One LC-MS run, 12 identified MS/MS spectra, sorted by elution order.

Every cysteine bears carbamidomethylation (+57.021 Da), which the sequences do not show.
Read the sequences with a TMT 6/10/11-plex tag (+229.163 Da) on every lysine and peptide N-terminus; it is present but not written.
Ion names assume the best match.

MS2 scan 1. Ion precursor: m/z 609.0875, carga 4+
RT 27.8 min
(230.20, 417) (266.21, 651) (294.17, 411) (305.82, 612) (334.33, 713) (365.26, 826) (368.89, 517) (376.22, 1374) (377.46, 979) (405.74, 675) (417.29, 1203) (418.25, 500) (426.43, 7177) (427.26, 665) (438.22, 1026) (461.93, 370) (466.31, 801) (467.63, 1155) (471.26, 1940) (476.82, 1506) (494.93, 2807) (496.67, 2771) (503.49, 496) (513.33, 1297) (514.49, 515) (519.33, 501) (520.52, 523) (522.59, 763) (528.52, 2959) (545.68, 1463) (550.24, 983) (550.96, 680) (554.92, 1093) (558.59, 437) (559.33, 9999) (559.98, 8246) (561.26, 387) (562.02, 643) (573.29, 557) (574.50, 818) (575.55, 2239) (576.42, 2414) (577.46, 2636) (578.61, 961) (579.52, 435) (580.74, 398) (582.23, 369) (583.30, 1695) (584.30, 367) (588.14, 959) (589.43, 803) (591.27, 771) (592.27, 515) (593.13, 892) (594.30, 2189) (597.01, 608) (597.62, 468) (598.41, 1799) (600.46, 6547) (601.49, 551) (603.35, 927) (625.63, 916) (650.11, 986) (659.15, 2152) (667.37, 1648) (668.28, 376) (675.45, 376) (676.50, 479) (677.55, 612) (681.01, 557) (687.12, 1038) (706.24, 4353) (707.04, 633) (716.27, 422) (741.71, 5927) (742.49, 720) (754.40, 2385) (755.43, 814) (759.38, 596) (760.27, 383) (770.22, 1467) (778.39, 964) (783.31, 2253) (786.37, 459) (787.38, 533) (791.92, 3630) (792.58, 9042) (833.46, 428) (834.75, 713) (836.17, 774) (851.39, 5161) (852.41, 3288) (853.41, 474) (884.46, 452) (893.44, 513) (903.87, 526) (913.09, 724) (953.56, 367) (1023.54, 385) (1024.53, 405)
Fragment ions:
m/z 376.22: y3
m/z 513.33: y4
m/z 667.37: y6
m/z 754.40: y7
m/z 851.39: y8
m/z 426.43: y8++
m/z 476.82: y9++
m/z 1023.54: y10
m/z 659.15: y13++
m/z 559.33: b3
m/z 706.24: b10++
m/z 741.71: b11++
m/z 791.92: b12++
m/z 833.46: y8-H2O
m/z 598.41: b4-H2O
m/z 514.49: y4 isotope
m/z 668.28: y6 isotope
m/z 755.43: y7 isotope
m/z 852.41: y8 isotope
Matches:
  SLEGSGKPPVATPSGPHSNR (confidence 99%)
Share of listed intensity explained: 37%
Cleavages seen: 9 of 19
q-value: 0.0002
Precursor neutral mass: 2432.321 Da

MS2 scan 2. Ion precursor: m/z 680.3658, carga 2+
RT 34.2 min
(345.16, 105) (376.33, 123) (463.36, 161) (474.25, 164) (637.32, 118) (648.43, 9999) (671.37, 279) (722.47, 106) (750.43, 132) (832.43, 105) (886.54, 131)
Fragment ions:
m/z 376.33: y1
m/z 463.36: y2
m/z 474.25: b2
m/z 637.32: b3
m/z 750.43: b4
m/z 671.37: precursor-H2O++
Matches:
  DEYIM[Oxidation]SK (confidence 90%)
Share of listed intensity explained: 9%
Cleavages seen: 5 of 6
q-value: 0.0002
Precursor neutral mass: 1358.717 Da

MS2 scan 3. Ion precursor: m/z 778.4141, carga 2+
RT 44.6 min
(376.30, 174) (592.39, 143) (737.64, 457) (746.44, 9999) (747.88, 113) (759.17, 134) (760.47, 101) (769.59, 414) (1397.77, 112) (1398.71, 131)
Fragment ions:
m/z 376.30: y1
m/z 592.39: y3
m/z 769.59: precursor-H2O++
Matches:
  TWNM[Oxidation]SVSEK (confidence 90%)
Share of listed intensity explained: 6%
Cleavages seen: 2 of 8
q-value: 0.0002
Precursor neutral mass: 1554.814 Da

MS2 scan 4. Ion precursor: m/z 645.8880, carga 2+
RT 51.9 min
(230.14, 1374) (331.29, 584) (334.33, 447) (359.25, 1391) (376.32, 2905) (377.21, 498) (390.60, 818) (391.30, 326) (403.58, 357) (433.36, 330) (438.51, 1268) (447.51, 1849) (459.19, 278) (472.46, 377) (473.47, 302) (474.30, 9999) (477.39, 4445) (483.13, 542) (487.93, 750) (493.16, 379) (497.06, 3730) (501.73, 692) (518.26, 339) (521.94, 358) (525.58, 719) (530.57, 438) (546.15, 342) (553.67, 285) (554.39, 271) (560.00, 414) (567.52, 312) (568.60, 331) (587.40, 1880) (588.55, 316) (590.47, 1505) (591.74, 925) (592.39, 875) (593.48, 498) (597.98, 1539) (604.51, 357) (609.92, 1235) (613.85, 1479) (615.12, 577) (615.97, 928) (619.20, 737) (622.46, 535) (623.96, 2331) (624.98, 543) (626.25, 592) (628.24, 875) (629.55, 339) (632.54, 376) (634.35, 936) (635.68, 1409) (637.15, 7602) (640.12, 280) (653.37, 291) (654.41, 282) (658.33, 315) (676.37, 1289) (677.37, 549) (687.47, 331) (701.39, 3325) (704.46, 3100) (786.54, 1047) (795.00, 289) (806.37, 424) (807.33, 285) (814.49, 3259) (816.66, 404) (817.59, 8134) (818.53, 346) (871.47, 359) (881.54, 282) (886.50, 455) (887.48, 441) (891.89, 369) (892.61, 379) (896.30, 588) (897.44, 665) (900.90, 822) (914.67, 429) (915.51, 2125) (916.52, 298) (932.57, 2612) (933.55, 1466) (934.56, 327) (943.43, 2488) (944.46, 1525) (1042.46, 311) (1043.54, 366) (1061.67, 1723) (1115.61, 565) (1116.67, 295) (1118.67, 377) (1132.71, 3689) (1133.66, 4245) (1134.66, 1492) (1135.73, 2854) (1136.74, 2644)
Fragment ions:
m/z 376.32: y1
m/z 477.39: y2
m/z 590.47: y3
m/z 704.46: y4
m/z 817.59: y5
m/z 932.57: y6
m/z 359.25: b1
m/z 474.30: b2
m/z 587.40: b3
m/z 701.39: b4
m/z 814.49: b5
m/z 915.51: b6
m/z 687.47: y4-NH3
m/z 914.67: y6-H2O
m/z 897.44: b6-H2O
m/z 331.29: a1
m/z 786.54: a5
m/z 637.15: precursor-H2O++
m/z 377.21: y1 isotope
m/z 588.55: b3 isotope
m/z 818.53: y5 isotope
m/z 916.52: b6 isotope
m/z 933.55: y6 isotope
Matches:
  EDLNITK (confidence 99%)
Share of listed intensity explained: 47%
Cleavages seen: 6 of 6
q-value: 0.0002
Precursor neutral mass: 1289.761 Da

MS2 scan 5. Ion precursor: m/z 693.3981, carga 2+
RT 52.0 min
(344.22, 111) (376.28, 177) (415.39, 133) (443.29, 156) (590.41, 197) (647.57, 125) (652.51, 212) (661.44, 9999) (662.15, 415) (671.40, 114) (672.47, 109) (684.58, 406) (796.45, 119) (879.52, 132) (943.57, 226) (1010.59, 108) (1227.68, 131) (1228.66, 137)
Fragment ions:
m/z 376.28: y1
m/z 943.57: y6
m/z 344.22: b1
m/z 443.29: b2
m/z 1010.59: b7
m/z 684.58: precursor-H2O++
Matches:
  NVFTM[Oxidation]TAK (confidence 90%)
Share of listed intensity explained: 9%
Cleavages seen: 3 of 7
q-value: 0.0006
Precursor neutral mass: 1384.782 Da

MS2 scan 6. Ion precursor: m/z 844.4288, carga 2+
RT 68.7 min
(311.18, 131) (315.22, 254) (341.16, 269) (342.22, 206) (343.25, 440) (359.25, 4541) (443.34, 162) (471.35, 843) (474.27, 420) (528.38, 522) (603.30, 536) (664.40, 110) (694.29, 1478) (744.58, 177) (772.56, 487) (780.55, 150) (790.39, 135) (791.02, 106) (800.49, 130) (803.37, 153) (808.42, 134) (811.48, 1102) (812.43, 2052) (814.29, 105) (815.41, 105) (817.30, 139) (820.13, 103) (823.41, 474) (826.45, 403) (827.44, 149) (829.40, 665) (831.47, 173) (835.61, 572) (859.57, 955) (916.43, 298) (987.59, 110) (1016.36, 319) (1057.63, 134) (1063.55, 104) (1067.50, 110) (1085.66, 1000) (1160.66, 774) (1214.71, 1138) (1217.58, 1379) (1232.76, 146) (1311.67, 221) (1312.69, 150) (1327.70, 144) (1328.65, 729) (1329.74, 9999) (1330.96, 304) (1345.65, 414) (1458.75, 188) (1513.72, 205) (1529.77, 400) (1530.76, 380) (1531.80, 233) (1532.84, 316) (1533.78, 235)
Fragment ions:
m/z 359.25: y3
m/z 474.27: y4
m/z 603.30: y5
m/z 829.40: y7
m/z 916.43: y8
m/z 1160.66: y10
m/z 1217.58: y11
m/z 1345.65: y12
m/z 343.25: b1
m/z 471.35: b2
m/z 528.38: b3
m/z 772.56: b5
m/z 859.57: b6
m/z 1085.66: b8
m/z 1214.71: b9
m/z 1329.74: b10
m/z 1513.72: b12
m/z 341.16: y3-H2O
m/z 811.48: y7-H2O
m/z 812.43: y7-NH3
m/z 1328.65: y12-NH3
m/z 1311.67: b10-H2O
m/z 315.22: a1
m/z 443.34: a2
m/z 835.61: precursor-H2O++
Matches:
  LQGPFSPEEDPSR (confidence 99%)
Share of listed intensity explained: 79%
Cleavages seen: 9 of 12
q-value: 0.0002
Precursor neutral mass: 1686.843 Da

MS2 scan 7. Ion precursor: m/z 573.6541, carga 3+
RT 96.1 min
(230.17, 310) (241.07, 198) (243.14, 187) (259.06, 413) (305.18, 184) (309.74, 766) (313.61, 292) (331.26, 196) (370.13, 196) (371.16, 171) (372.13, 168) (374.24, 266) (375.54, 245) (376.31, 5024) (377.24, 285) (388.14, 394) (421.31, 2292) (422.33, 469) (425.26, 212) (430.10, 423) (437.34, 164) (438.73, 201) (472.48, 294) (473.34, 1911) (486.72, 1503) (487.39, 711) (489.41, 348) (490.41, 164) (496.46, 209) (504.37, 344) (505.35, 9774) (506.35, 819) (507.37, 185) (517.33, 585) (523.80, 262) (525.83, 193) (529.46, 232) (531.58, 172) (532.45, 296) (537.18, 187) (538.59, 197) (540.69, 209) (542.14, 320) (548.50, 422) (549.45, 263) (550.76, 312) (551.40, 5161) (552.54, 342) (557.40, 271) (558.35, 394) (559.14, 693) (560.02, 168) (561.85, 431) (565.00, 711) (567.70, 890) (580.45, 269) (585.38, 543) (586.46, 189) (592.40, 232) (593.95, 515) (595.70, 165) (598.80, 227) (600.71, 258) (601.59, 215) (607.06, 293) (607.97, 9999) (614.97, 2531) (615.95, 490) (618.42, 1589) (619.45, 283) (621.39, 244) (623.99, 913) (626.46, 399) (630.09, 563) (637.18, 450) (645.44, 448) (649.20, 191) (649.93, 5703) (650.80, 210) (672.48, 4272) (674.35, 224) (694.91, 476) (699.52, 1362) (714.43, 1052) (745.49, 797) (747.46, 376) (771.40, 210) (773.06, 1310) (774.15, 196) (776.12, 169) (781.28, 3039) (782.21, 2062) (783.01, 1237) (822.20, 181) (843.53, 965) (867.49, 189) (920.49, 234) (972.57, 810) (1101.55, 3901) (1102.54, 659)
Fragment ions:
m/z 376.31: y1
m/z 505.35: y2
m/z 618.42: y3
m/z 747.46: y4
m/z 438.73: y5++
m/z 585.38: b3
m/z 714.43: b4
m/z 843.53: b5
m/z 972.57: b6
m/z 486.72: b6++
m/z 1101.55: b7
m/z 551.40: b7++
m/z 607.97: b8++
m/z 672.48: b9++
m/z 557.40: a3
m/z 377.24: y1 isotope
m/z 506.35: y2 isotope
m/z 586.46: b3 isotope
m/z 619.45: y3 isotope
m/z 1102.54: b7 isotope
Matches:
  ELLEEEEIEK (confidence 99%)
Share of listed intensity explained: 51%
Cleavages seen: 7 of 9
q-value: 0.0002
Precursor neutral mass: 1717.940 Da

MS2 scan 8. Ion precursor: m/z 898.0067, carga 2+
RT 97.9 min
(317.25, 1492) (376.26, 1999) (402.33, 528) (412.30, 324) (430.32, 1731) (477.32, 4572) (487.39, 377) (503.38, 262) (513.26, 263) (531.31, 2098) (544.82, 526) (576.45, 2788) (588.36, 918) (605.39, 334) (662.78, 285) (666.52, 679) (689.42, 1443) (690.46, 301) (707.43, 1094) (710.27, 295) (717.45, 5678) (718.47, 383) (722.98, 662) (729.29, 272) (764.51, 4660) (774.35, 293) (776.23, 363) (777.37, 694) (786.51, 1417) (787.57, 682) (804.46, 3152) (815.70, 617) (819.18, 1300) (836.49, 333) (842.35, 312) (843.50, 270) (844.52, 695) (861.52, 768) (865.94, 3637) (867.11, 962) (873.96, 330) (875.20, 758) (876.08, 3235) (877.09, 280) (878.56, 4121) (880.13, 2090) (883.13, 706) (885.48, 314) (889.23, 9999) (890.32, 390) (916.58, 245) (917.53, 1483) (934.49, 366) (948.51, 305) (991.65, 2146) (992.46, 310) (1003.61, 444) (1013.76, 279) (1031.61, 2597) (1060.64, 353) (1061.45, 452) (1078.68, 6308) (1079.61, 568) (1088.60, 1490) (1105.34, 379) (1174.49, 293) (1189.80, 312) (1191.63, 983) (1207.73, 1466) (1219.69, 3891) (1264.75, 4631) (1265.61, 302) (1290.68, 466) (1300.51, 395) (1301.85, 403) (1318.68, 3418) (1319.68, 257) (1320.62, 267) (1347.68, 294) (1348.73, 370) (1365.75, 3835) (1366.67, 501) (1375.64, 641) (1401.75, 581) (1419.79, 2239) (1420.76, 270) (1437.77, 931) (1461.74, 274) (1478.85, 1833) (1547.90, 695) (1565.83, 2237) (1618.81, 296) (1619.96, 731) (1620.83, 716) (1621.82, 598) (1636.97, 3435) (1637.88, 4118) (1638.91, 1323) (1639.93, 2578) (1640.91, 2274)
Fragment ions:
m/z 376.26: y1
m/z 477.32: y2
m/z 576.45: y3
m/z 707.43: y4
m/z 764.51: y5
m/z 878.56: y6
m/z 991.65: y7
m/z 1078.68: y8
m/z 1207.73: y9
m/z 1264.75: y10
m/z 1365.75: y11
m/z 1478.85: y12
m/z 317.25: b1
m/z 430.32: b2
m/z 531.31: b3
m/z 588.36: b4
m/z 717.45: b5
m/z 804.46: b6
m/z 917.53: b7
m/z 1031.61: b8
m/z 1088.60: b9
m/z 1219.69: b10
m/z 1318.68: b11
m/z 1419.79: b12
m/z 861.52: y6-NH3
m/z 1347.68: y11-H2O
m/z 1348.73: y11-NH3
m/z 1461.74: y12-NH3
m/z 412.30: b2-H2O
m/z 786.51: b6-H2O
m/z 1401.75: b12-H2O
m/z 402.33: a2
m/z 503.38: a3
m/z 689.42: a5
m/z 1003.61: a8
m/z 1191.63: a10
m/z 889.23: precursor-H2O++
m/z 718.47: b5 isotope
m/z 787.57: b6-H2O isotope
m/z 992.46: y7 isotope
m/z 1079.61: y8 isotope
m/z 1265.61: y10 isotope
m/z 1319.68: b11 isotope
m/z 1366.67: y11 isotope
m/z 1420.76: b12 isotope
Matches:
  SLTGESLNGMVTK (confidence 99%)
Share of listed intensity explained: 66%
Cleavages seen: 12 of 12
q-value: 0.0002
Precursor neutral mass: 1793.999 Da

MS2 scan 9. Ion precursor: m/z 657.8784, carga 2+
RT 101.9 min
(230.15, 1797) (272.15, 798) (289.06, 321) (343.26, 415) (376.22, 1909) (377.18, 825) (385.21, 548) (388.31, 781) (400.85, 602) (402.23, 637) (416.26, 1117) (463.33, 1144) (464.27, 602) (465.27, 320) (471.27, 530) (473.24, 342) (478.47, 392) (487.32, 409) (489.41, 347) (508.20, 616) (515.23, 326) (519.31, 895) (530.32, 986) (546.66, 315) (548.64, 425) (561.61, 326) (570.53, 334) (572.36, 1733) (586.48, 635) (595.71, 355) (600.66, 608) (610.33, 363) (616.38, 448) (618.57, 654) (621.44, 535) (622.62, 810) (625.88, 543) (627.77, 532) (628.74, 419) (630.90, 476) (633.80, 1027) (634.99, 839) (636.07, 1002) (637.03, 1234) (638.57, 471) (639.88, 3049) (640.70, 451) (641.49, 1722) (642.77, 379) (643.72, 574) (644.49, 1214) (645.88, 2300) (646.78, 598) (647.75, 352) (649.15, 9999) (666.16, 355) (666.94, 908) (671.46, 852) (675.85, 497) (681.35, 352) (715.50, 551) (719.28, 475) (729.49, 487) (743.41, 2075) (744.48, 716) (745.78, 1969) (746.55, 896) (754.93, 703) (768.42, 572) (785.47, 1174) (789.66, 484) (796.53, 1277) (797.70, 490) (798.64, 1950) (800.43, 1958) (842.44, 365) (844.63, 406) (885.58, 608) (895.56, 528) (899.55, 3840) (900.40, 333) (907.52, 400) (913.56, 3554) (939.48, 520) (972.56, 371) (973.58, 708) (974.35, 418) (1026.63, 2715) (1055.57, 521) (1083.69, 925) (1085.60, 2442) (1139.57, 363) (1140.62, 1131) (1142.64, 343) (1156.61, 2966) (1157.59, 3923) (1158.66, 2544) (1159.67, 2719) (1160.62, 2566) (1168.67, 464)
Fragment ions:
m/z 402.23: y4
m/z 572.36: y6
m/z 671.46: y7
m/z 785.47: y8
m/z 899.55: y9
m/z 416.26: b1
m/z 530.32: b2
m/z 644.49: b3
m/z 743.41: b4
m/z 800.43: b5
m/z 913.56: b6
m/z 1026.63: b7
m/z 1083.69: b8
m/z 1140.62: b9
m/z 272.15: y3-NH3
m/z 385.21: y4-NH3
m/z 768.42: y8-NH3
m/z 895.56: b6-H2O
m/z 388.31: a1
m/z 616.38: a3
m/z 715.50: a4
m/z 885.58: a6
m/z 649.15: precursor-H2O++
m/z 744.48: b4 isotope
m/z 900.40: y9 isotope
Matches:
  WNNVGLLGGR (confidence 99%)
Share of listed intensity explained: 38%
Cleavages seen: 9 of 9
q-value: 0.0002
Precursor neutral mass: 1313.742 Da

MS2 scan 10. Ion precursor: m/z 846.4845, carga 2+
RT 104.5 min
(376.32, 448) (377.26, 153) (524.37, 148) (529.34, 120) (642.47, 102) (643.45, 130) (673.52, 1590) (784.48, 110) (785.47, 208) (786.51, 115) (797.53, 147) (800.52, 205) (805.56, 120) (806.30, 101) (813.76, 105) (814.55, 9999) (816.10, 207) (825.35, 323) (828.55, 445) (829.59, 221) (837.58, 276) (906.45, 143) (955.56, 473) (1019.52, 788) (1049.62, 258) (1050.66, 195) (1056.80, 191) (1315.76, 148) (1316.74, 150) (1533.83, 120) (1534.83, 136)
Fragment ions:
m/z 376.32: y1
m/z 673.52: y4
m/z 906.45: b7
m/z 1019.52: b8
m/z 1316.74: b11
m/z 837.58: precursor-H2O++
Matches:
  M[Oxidation]MQGGVGIPSIK (confidence 90%)
Share of listed intensity explained: 19%
Cleavages seen: 3 of 11
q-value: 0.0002
Precursor neutral mass: 1690.954 Da

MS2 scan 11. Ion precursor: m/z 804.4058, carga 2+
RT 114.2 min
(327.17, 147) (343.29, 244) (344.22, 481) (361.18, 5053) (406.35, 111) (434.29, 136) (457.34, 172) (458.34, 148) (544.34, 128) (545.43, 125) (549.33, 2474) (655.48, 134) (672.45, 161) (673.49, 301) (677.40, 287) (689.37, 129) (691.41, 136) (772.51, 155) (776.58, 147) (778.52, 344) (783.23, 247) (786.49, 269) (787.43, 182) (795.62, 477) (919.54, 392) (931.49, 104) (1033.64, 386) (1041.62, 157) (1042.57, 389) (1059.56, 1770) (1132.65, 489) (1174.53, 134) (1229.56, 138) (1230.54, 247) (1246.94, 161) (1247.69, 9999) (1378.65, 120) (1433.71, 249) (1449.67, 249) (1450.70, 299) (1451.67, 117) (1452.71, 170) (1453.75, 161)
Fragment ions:
m/z 361.18: y2
m/z 1059.56: y8
m/z 434.29: b2
m/z 549.33: b3
m/z 677.40: b4
m/z 919.54: b6
m/z 1033.64: b7
m/z 1132.65: b8
m/z 1247.69: b9
m/z 1433.71: b10
m/z 343.29: y2-H2O
m/z 344.22: y2-NH3
m/z 1042.57: y8-NH3
m/z 1230.54: b9-NH3
m/z 406.35: a2
m/z 778.52: a5
m/z 795.62: precursor-H2O++
Matches:
  GFDQELNVDWR (confidence 99%)
Share of listed intensity explained: 84%
Cleavages seen: 8 of 10
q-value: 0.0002
Precursor neutral mass: 1606.797 Da

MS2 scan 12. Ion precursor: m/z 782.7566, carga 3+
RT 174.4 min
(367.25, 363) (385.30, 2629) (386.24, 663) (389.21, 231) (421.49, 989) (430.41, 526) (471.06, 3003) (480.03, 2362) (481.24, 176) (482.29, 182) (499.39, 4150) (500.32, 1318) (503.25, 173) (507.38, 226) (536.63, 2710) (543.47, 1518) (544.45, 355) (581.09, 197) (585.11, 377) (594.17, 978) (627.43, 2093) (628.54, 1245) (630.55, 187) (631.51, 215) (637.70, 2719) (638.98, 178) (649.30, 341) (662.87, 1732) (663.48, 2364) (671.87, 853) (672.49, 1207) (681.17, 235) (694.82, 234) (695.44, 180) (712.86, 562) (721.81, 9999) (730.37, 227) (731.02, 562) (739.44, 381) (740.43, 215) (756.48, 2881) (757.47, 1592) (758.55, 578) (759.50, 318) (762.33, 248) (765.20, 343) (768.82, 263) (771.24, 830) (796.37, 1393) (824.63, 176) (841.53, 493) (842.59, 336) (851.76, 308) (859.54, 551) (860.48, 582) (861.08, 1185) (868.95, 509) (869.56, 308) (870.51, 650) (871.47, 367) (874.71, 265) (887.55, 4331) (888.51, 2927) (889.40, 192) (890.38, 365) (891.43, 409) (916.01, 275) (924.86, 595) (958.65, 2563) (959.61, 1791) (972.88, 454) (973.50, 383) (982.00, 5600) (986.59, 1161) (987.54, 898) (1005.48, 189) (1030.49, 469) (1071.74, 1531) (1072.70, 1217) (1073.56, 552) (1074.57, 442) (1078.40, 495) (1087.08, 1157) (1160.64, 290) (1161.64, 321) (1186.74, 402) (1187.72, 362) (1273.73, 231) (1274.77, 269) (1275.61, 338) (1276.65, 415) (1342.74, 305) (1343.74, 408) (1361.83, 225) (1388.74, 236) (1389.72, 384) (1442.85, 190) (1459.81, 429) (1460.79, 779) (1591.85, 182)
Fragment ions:
m/z 385.30: y3
m/z 499.39: y4
m/z 627.43: y5
m/z 756.48: y6
m/z 887.55: y7
m/z 986.59: y8
m/z 1160.64: y10
m/z 1275.61: y11
m/z 1388.74: y12
m/z 430.41: b2
m/z 543.47: b3
m/z 630.55: b4
m/z 859.54: b6
m/z 958.65: b7
m/z 480.03: b7++
m/z 1071.74: b8
m/z 1186.74: b9
m/z 594.17: b9++
m/z 1273.73: b10
m/z 637.70: b10++
m/z 1459.81: b12
m/z 796.37: b13++
m/z 982.00: b16++
m/z 739.44: y6-NH3
m/z 869.56: y7-H2O
m/z 870.51: y7-NH3
m/z 841.53: b6-H2O
m/z 671.87: b11-H2O++
m/z 721.81: b12-H2O++
m/z 386.24: y3 isotope
m/z 500.32: y4 isotope
m/z 544.45: b3 isotope
m/z 757.47: y6 isotope
m/z 871.47: y7-NH3 isotope
m/z 888.51: y7 isotope
m/z 959.61: b7 isotope
m/z 987.54: y8 isotope
m/z 1072.70: b8 isotope
m/z 1187.72: b9 isotope
Matches:
  SLISQTVIDSSVMEQNPLR (confidence 99%)
Share of listed intensity explained: 65%
Cleavages seen: 14 of 18
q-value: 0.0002
Precursor neutral mass: 2345.248 Da

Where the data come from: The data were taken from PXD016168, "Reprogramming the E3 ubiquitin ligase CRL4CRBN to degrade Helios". Sample: Homo sapiens. The sample: run type: fraction series; strain: Jurkat; material: cells; health: T-cell acute lymphoblastic leukemia cell line; time: 4 hours; tmt channels: vehicle (DMSO) x3, ALV1 1 µM, ALV2 1 µM; fraction: 9. Cleavage enzyme: trypsin. These are CID spectra acquired on Orbitrap Fusion Lumos. Low-resolution MS/MS; allow 0.5 m/z on fragment masses.